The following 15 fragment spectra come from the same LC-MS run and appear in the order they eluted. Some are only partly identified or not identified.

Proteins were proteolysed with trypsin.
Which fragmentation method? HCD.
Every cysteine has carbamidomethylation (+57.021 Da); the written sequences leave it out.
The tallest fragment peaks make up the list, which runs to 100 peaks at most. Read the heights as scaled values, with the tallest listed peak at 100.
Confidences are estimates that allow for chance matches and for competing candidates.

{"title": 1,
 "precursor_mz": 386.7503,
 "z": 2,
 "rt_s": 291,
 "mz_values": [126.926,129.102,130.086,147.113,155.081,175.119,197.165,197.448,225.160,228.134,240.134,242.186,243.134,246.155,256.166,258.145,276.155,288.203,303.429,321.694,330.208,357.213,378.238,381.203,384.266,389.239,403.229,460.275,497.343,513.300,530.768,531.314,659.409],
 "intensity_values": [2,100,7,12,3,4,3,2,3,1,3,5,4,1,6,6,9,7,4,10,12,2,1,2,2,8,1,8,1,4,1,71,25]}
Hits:
1. LKAALEK 0.90
Peak labels:
mz,ion
129.102,y1-H2O
130.086,y1-NH3
147.113,y1
225.160,b2-NH3
242.186,b2
243.134,int. LE
256.166,int. AAL
258.145,y2-H2O
276.155,y2
321.694,y6-NH3++
330.208,y6++
378.238,p-NH3++
389.239,y3
460.275,y4
497.343,b5
513.300,y5-H2O
531.314,y5
659.409,y6

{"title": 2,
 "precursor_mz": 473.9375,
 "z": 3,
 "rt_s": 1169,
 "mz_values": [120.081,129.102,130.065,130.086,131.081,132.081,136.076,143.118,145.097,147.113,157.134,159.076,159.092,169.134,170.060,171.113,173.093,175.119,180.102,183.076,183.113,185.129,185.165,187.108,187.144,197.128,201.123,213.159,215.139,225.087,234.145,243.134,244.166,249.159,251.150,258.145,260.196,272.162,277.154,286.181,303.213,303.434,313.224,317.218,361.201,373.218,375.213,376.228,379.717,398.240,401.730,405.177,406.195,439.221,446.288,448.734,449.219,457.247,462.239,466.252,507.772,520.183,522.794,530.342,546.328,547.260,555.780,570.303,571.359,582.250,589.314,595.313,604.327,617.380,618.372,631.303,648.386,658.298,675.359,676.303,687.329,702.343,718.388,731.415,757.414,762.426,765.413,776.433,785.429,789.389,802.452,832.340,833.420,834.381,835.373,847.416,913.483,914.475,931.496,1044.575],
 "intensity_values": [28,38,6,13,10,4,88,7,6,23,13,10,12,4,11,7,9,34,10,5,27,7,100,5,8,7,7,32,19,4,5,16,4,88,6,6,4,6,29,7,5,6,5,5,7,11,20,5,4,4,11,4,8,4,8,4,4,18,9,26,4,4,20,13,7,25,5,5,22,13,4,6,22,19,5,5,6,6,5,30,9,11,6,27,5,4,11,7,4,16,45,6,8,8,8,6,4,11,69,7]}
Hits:
1. VIYIEANSGAVKR 0.99
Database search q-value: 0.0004
From protein: RuvB-like helicase (ruvbl1, A0A2B4RDT0)
Species: Stylophora pistillata
Peak labels:
mz,ion
136.076,imm. Y
143.118,int. AV-CO
171.113,int. AV
175.119,y1
185.165,a2
213.159,b2
215.139,int. IE-CO
243.134,int. IE
249.159,int. IY-CO
277.154,int. IY
303.213,y2
401.730,y8++
406.195,int. YIE
457.247,y9-H2O++
466.252,y9++
522.794,y10++
530.342,y5
604.327,y11++
731.415,y7
802.452,y8
913.483,y9-H2O
914.475,y9-NH3
931.496,y9
1044.575,y10

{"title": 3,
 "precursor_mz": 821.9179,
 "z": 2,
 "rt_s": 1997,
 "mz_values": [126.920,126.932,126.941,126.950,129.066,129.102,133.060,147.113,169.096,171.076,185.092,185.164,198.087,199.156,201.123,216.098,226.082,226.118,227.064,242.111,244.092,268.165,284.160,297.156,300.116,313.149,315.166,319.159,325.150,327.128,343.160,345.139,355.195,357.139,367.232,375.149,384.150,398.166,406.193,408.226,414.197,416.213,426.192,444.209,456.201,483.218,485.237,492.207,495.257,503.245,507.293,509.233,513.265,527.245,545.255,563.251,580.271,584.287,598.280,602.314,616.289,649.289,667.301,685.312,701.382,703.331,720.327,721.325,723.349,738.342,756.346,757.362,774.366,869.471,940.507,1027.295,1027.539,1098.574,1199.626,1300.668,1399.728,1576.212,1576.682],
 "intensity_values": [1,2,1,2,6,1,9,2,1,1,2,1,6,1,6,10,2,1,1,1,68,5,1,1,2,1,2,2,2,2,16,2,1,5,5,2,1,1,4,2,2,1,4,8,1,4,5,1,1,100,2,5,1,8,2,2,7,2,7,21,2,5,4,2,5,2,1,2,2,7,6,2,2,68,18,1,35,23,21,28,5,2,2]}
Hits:
1. N[Deamidated]QVTTASAPAVVPSGDK 0.90
2. NQ[Deamidated]VTTASAPAVVPSGDK 0.05
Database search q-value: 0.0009
Peak labels (best match):
mz,ion
129.102,y1-H2O
147.113,y1
169.096,int. AP
185.092,int. PS
201.123,int. VT
216.098,a2
226.082,b2-H2O
227.064,b2-NH3
242.111,int. PSG
244.092,b2
268.165,int. PAV
284.160,int. VPS
315.166,a3
319.159,y3
325.150,b3-H2O
343.160,b3
357.139,int. PSGD
367.232,int. PAVV
406.193,y4
416.213,a4
426.192,b4-H2O
444.209,b4
485.237,y5-H2O
503.245,y5
527.245,b5-H2O
545.255,b5
598.280,b6-H2O
602.314,y6
616.289,b6
685.312,b7-H2O
701.382,y7
703.331,b7
756.346,b8-H2O
774.366,b8
869.471,y9
940.507,y10
1027.539,y11
1098.574,y12
1199.626,y13
1300.668,y14
1399.728,y15

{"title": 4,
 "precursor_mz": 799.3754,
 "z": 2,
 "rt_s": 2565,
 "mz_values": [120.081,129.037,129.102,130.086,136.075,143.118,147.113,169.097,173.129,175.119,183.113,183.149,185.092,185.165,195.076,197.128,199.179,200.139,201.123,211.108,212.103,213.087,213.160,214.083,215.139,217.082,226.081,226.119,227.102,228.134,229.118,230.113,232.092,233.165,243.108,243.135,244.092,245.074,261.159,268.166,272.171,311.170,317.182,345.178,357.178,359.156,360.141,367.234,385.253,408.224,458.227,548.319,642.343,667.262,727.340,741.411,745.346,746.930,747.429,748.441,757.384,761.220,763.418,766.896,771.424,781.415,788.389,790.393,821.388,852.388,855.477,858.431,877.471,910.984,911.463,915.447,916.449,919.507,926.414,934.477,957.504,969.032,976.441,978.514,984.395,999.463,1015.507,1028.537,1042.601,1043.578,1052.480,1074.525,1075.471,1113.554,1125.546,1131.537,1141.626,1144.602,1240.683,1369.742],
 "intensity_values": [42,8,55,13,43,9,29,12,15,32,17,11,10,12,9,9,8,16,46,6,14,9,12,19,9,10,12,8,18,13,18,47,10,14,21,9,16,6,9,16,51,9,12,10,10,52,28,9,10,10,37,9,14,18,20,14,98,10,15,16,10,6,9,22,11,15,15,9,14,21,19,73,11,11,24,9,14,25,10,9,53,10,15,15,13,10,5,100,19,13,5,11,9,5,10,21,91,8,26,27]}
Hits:
1. DIN[Deamidated]EM[Oxidation]TESIYIPR 0.85
From protein: H(+)-transporting two-sector ATPase (VHAA, A0A2B4RHG2)
Species: Stylophora pistillata
Peak labels:
mz,ion
136.075,imm. Y
175.119,y1
201.123,a2
211.108,b2-H2O
229.118,b2
272.171,y2
385.253,y3
548.319,y4
748.441,y6
877.471,y7
978.514,y8
1125.546,y9

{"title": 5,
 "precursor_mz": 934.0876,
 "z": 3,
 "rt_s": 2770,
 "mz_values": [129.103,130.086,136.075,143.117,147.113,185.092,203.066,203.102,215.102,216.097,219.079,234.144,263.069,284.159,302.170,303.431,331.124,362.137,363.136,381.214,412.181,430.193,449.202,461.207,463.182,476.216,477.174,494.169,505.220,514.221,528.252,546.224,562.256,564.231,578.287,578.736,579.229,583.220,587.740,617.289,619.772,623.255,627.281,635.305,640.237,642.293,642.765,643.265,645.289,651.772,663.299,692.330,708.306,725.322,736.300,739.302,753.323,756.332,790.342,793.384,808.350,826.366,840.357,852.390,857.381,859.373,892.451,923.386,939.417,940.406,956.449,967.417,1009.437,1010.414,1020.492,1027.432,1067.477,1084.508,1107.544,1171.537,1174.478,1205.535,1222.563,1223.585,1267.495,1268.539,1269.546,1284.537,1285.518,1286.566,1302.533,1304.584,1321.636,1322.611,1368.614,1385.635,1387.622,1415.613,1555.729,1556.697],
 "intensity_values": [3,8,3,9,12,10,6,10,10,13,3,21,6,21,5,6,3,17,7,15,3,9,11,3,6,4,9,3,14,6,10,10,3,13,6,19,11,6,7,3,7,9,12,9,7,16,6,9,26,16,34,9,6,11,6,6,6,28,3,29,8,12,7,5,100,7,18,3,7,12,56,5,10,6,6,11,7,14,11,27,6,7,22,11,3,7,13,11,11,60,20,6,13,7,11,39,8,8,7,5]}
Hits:
1. TTVMDVYNSM[Dioxidation]AGIVDSQVTNNM[Oxidation]FSK 0.70
2. TTVM[Dioxidation]DVYNSMAGIVDSQVTNNM[Oxidation]FSK 0.15
Peak labels (best match):
mz,ion
129.103,y1-H2O
130.086,y1-NH3
136.075,imm. Y
147.113,y1
185.092,b2-H2O
203.066,int. DS
203.102,b2
215.102,int. DV
216.097,int. SQ
234.144,y2
284.159,b3-H2O
302.170,b3
331.124,int. DSQ
381.214,y3
430.193,int. VDSQ
477.174,int. TNNM[Oxidation]
528.252,y4
642.293,y5
739.302,y6-NH3
756.332,y6
793.384,y7-CH4SO
840.357,y7-NH3
857.381,y7
892.451,y8-CH4SO
939.417,y8-NH3
956.449,y8
1067.477,y9-NH3
1084.508,y9
1107.544,y10-CH4SO
1171.537,y10
1174.478,b10
1222.563,y11-CH4SO
1268.539,y11-H2O
1269.546,y11-NH3
1284.537,b12-H2O
1285.518,b12-NH3
1286.566,y11
1302.533,b12
1321.636,y12-CH4SO
1368.614,y12-NH3
1385.635,y12
1387.622,a13
1415.613,b13
1555.729,y14

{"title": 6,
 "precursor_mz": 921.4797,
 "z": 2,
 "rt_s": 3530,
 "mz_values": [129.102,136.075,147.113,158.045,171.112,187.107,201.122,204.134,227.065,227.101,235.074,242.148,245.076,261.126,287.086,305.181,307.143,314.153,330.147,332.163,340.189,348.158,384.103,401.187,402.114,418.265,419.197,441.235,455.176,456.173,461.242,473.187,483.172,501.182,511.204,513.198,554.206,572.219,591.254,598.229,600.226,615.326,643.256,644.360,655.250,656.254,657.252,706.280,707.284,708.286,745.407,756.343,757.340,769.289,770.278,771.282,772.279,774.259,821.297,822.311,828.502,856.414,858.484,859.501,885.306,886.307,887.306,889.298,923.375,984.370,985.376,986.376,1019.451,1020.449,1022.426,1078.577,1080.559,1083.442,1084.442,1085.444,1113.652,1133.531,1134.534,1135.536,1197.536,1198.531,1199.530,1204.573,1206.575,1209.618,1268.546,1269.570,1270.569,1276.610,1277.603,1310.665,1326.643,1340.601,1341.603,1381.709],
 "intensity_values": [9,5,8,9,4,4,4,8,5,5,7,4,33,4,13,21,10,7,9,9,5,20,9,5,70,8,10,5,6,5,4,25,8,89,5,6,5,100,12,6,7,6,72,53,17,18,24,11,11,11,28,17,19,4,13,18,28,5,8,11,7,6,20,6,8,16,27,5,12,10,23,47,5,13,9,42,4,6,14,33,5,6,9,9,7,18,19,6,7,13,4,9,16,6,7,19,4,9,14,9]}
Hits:
1. ISM[Oxidation]LATMGYITPEITGK 0.90
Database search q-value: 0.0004
Peak labels:
mz,ion
129.102,y1-H2O
136.075,imm. Y
147.113,y1
187.107,y2-NH3
201.122,b2
204.134,y2
305.181,y3
330.147,b3-H2O
332.163,int. M[Oxidation]LA
340.189,int. PEI
348.158,b3
418.265,y4
419.197,int. SM[Oxidation]LA
441.235,int. ITPE
461.242,b4
644.360,y6
745.407,y7
856.414,y16-NH3++
858.484,y8
1078.577,y10
1209.618,y11
1310.665,y12
1381.709,y13

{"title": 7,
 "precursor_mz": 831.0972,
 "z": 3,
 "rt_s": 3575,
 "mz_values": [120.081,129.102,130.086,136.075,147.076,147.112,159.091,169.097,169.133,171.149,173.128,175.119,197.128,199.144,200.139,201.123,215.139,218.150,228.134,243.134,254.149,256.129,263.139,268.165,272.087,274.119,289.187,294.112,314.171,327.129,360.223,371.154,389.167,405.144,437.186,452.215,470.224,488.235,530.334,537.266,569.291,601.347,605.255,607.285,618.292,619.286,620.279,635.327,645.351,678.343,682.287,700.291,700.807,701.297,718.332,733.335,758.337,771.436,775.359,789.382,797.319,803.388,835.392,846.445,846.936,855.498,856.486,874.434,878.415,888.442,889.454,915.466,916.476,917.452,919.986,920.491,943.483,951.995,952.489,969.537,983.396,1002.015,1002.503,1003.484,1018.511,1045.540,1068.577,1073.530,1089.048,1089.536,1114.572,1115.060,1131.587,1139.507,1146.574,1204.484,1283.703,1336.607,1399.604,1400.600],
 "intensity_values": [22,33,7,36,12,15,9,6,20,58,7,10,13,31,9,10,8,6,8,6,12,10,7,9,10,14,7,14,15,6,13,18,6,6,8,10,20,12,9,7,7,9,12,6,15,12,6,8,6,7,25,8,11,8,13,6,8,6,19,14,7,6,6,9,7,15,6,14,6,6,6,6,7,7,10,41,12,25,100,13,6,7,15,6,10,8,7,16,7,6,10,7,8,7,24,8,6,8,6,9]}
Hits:
1. VVDSSVPNN[Deamidated]M[Oxidation]FSKVNPLDAVAAAK with an M+1 precursor 0.45
2. VVDSSVPN[Deamidated]NM[Oxidation]FSKVNPLDAVAAAK with an M+1 precursor 0.45
Peak labels (best match):
mz,ion
120.081,imm. F
129.102,y1-H2O
130.086,y1-NH3
147.112,y1
171.149,a2
199.144,b2
200.139,y2-H2O
201.123,y2-NH3
218.150,y2
289.187,y3
314.171,b3
327.129,int. PNN[Deamidated]
360.223,y4
389.167,int. VDSS
470.224,b5-H2O
488.235,b5
530.334,y6
569.291,b6-H2O
645.351,y7
846.936,y16++
855.498,y9
943.483,y18-H2O++
952.489,y18++
969.537,y10
1002.015,y19++
1045.540,y20++
1089.048,y21++
1146.574,y22++

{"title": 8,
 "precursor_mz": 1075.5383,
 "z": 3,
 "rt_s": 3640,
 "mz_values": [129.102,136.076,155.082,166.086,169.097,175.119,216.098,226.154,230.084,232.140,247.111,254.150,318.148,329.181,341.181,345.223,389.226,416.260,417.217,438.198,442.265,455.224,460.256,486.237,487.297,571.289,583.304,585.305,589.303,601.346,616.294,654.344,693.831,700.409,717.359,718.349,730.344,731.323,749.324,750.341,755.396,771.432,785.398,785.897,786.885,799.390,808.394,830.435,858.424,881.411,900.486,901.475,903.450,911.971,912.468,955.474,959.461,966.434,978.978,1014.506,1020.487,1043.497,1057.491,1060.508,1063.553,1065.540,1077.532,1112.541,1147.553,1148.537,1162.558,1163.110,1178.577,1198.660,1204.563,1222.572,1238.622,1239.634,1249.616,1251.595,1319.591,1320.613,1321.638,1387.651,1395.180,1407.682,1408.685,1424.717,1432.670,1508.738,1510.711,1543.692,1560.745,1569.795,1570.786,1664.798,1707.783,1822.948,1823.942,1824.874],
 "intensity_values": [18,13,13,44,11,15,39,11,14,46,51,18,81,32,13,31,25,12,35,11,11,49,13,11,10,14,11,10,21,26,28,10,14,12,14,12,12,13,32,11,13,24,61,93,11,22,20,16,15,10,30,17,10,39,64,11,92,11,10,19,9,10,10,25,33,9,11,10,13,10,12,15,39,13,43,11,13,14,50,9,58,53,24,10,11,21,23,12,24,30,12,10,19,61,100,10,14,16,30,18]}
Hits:
1. AAAEAHHKAIGSVDSNGVTSAADYEAVNAALGR with an M+1 precursor 0.90
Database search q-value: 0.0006
Peak labels:
mz,ion
136.076,imm. Y
175.119,y1
232.140,y2
329.181,int. AIGS
345.223,y3
416.260,y4
487.297,y5
601.346,y6
700.409,y7
799.390,b8-NH3
858.424,b18++
881.411,y18-NH3++
900.486,y9
978.978,b21-H2O++
1014.506,b22-H2O++
1063.553,y10
1162.558,b24++
1178.577,y11
1249.616,y12
1407.682,y14
1408.685,y14 isotope
1508.738,y15

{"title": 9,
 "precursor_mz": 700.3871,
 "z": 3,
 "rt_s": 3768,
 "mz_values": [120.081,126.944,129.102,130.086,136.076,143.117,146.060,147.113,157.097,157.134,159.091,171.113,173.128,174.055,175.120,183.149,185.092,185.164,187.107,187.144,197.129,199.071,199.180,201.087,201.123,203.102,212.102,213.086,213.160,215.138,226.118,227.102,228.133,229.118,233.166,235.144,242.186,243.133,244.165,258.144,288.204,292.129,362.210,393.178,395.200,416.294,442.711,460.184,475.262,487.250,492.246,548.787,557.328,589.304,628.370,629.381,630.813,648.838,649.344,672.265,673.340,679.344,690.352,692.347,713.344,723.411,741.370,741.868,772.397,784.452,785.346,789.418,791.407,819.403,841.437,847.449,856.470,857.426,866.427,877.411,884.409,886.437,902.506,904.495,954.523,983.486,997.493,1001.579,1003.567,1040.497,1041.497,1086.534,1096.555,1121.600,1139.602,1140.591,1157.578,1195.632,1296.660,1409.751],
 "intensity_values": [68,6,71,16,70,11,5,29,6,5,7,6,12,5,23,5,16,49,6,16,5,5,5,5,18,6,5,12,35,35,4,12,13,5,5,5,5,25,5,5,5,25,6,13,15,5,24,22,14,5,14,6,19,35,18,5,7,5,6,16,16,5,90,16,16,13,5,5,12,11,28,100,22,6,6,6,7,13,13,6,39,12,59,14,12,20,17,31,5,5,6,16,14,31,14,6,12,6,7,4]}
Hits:
1. LVPM[Oxidation]TNPDLVVLVTNSNVR with an M+2 precursor 0.90
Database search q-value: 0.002
From protein: Galactokinase (GALK1, A0A2B4SUG3)
Species: Stylophora pistillata
Peak labels:
mz,ion
175.120,y1
185.164,a2
213.160,b2
460.184,int. PM[Oxidation]TN
475.262,y4
589.304,y5
672.265,int. PM[Oxidation]TNPD
690.352,y6
772.397,y7-NH3
789.418,y7
884.409,b8
902.506,y8
997.493,b9
1001.579,y9
1096.555,b10
1195.632,b11

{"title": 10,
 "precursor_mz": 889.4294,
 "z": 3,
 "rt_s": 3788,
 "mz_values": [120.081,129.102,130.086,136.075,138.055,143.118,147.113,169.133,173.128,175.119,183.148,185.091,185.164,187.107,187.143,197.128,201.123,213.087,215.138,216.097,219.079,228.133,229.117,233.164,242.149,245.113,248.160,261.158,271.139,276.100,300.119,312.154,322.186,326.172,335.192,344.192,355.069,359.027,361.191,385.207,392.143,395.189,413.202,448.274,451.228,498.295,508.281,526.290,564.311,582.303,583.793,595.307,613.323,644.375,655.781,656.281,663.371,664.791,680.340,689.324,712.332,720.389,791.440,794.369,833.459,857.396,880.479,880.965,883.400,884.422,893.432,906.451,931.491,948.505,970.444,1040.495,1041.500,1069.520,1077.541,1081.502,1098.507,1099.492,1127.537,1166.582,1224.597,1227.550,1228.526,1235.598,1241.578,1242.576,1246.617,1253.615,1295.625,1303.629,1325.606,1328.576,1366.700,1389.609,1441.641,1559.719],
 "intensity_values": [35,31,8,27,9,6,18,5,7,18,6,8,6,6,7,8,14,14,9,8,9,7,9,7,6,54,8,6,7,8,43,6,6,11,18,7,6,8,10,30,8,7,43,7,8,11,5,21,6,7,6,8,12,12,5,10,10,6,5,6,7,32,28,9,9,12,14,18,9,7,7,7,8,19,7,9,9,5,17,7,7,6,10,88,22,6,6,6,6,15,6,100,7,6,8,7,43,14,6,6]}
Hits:
1. AHILM[Oxidation]N[Deamidated]GESQETLFEDIGSQISTK with an M+1 precursor 0.90
Peak labels:
mz,ion
120.081,imm. F
129.102,y1-H2O
130.086,y1-NH3
147.113,y1
248.160,y2
322.186,b3
335.192,y3
392.143,int. FED
448.274,y4
582.303,b5
655.781,b12-H2O++
656.281,b12-NH3++
663.371,y6
664.791,b12++
712.332,b13-H2O++
720.389,y7
833.459,y8
883.400,b8
931.491,y9-NH3
948.505,y9
970.444,b9
1077.541,y10
1098.507,b10
1224.597,y11
1227.550,b11
1328.576,b12
1441.641,b13

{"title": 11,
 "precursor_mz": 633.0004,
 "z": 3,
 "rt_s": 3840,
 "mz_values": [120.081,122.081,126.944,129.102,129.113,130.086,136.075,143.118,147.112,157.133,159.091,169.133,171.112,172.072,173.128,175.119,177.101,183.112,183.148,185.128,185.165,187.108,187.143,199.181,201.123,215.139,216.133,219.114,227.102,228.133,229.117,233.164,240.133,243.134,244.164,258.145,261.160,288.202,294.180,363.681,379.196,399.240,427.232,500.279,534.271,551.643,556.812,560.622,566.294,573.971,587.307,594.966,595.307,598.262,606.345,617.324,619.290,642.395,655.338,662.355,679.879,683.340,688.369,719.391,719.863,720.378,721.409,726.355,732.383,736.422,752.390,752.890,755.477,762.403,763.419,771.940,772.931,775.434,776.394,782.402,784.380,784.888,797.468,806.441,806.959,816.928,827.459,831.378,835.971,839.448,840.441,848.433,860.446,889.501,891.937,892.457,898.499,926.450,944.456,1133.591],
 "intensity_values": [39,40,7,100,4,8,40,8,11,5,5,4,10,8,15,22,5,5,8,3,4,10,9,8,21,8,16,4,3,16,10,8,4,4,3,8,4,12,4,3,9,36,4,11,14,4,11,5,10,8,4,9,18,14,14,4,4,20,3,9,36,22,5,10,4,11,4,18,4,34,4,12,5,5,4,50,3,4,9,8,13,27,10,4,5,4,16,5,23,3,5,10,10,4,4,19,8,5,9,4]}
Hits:
1. ISKEEIEDIIKFM[Oxidation]ER with an M+1 precursor 0.99
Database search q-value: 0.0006
Peak labels:
mz,ion
120.081,imm. F
129.113,imm. R
173.128,a2
175.119,y1
183.112,b2-H2O
201.123,b2
363.681,y5++
534.271,y8++
587.307,b5
594.966,y14+++
598.262,y4
655.338,y10++
662.355,y5-CH4SO
719.863,y11++
726.355,y5
752.390,y12-CH4SO++
752.890,y12-CH4SO++ isotope
784.380,y12++
784.888,y12++ isotope
839.448,y6
848.433,y13++
891.937,y14++
926.450,b8-H2O
944.456,b8

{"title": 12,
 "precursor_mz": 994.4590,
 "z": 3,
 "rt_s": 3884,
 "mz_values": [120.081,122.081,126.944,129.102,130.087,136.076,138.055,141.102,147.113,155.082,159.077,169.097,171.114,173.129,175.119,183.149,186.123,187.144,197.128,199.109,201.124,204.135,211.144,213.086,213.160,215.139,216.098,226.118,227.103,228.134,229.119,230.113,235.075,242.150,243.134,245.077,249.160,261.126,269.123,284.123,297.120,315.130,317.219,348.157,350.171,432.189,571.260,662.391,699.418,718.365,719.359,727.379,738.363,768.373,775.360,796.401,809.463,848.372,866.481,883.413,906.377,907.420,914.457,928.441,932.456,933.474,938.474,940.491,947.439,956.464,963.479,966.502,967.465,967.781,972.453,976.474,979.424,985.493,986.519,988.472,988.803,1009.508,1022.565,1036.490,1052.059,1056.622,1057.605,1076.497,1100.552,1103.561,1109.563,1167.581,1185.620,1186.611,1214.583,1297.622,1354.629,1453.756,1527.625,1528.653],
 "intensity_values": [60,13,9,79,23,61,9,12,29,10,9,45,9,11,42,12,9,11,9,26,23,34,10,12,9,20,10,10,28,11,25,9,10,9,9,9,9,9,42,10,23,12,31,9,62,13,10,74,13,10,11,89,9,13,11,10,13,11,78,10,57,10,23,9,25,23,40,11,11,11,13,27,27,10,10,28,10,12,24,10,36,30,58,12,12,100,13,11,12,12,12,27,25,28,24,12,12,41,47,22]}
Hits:
1. EGQFSMKDSTETGEPGNYGVGFPTFLGK with an M+1 precursor 0.90
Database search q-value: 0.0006
Peak labels:
mz,ion
120.081,imm. F
129.102,y1-H2O
130.087,y1-NH3
136.076,imm. Y
147.113,y1
159.077,a2
186.123,y2-H2O
204.135,y2
269.123,int. PGN
284.123,int. GEP
297.120,b3-H2O
315.130,b3
317.219,y3
432.189,int. PGNY
662.391,y6
718.365,y14-H2O++
727.379,y14++
809.463,y7
866.481,y8
906.377,b8-NH3
1022.565,y10
1185.620,y11
1453.756,y14
1527.625,b14

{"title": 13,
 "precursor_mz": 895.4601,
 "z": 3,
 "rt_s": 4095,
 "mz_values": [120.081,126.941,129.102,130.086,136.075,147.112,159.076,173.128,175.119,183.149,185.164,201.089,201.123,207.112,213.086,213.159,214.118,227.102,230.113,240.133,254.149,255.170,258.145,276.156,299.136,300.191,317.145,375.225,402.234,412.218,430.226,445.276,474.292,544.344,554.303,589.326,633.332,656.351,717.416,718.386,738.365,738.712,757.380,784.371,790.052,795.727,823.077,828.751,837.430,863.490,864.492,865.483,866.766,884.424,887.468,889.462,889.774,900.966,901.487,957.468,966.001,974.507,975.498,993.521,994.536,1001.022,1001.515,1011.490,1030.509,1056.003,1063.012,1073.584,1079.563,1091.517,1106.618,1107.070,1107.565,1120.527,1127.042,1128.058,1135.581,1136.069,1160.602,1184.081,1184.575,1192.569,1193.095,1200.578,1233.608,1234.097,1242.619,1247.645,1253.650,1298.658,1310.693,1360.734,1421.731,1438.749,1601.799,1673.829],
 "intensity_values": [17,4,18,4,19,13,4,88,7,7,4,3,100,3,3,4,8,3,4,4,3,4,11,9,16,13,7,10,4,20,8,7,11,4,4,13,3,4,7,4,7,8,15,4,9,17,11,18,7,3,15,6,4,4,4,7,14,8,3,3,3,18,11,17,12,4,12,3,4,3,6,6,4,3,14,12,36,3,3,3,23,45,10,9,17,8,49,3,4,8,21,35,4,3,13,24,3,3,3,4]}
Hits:
1. SLVN[Deamidated]GPDAEKAYQGFLEFKDVVEK 0.75
2. SLVNGPDAEKAYQ[Deamidated]GFLEFKDVVEK 0.10
Peak labels (best match):
mz,ion
120.081,imm. F
129.102,y1-H2O
130.086,y1-NH3
136.075,imm. Y
147.112,y1
173.128,a2
185.164,int. LV-CO
201.123,b2
213.086,int. PD
213.159,int. LV
258.145,y2-H2O
276.156,y2
300.191,b3
375.225,y3
474.292,y4
589.326,y5
717.416,y6
795.727,y21+++
828.751,y22+++
864.492,y7
889.462,p-H2O+++
889.774,p-NH3+++
900.966,y15++
975.498,y8-H2O
993.521,y8
1001.022,y17++
1106.618,y9
1107.070,y19++
1127.042,y20-NH3++
1135.581,y20++
1184.081,y21-H2O++
1184.575,y21-NH3++
1193.095,y21++
1233.608,y22-H2O++
1234.097,y22-NH3++
1242.619,y22++
1310.693,y11
1421.731,y12-NH3
1438.749,y12
1601.799,y13
1673.829,b16-H2O

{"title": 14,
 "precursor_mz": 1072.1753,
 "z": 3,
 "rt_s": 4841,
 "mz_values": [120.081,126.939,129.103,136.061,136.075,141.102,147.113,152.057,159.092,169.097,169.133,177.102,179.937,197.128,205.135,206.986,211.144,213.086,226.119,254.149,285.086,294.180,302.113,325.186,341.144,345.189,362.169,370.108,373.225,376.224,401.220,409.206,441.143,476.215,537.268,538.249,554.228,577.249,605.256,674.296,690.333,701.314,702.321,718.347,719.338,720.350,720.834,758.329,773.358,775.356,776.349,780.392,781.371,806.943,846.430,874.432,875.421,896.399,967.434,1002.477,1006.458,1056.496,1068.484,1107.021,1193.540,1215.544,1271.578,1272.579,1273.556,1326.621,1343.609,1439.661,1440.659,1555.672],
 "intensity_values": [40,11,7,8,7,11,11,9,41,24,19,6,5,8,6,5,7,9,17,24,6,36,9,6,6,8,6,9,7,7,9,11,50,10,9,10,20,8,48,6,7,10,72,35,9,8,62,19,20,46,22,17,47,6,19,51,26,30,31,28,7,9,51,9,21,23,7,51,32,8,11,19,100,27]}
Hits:
1. AFE[Methyl]NELGVQAPVGFWDPAGFTADGSVEDFK 0.85
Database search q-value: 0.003
Peak labels:
mz,ion
120.081,imm. F
129.103,y1-H2O
141.102,int. AP-CO
147.113,y1
159.092,imm. W
169.097,int. AP
169.133,int. PV-CO
197.128,int. PV
213.086,int. DP
226.119,int. PAG
254.149,int. PVG
294.180,y2
302.113,int. WD
325.186,int. APVG
341.144,int. DPAG
362.169,b3
401.220,int. PVGF
409.206,y3
476.215,b4
538.249,y4
605.256,b5
701.314,b6-NH3
702.321,int. PVGFWD
718.347,b6
720.834,y14++
758.329,b7-NH3
775.356,b7
781.371,y7
846.430,a8
874.432,b8
896.399,y8
967.434,y9
1002.477,b9
1056.496,b10-NH3
1068.484,y10
1107.021,y21++
1215.544,y11
1272.579,y12
1343.609,y13
1440.659,y14
1555.672,y15

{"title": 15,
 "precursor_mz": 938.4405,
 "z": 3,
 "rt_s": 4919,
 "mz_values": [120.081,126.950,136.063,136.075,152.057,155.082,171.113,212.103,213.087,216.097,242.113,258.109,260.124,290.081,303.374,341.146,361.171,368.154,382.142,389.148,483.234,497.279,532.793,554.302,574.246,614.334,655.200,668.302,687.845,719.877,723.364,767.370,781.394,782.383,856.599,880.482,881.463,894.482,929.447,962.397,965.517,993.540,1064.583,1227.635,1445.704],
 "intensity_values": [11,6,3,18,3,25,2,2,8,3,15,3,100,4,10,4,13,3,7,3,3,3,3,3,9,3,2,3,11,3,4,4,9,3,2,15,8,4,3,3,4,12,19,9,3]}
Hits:
1. VPAAGWGQILAYM[Oxidation]AFCEVSQEQTPGS 0.90
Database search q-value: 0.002
Peak labels:
mz,ion
120.081,imm. F
136.075,imm. Y
155.082,int. PG
216.097,int. SQ
242.113,y3-H2O
260.124,y3
290.081,int. CE
361.171,y4
382.142,int. AYM[Oxidation]
389.148,int. CEV
483.234,int. PAAGW
767.370,b8
880.482,b9
993.540,b10
1064.583,b11
1227.635,b12
1445.704,b14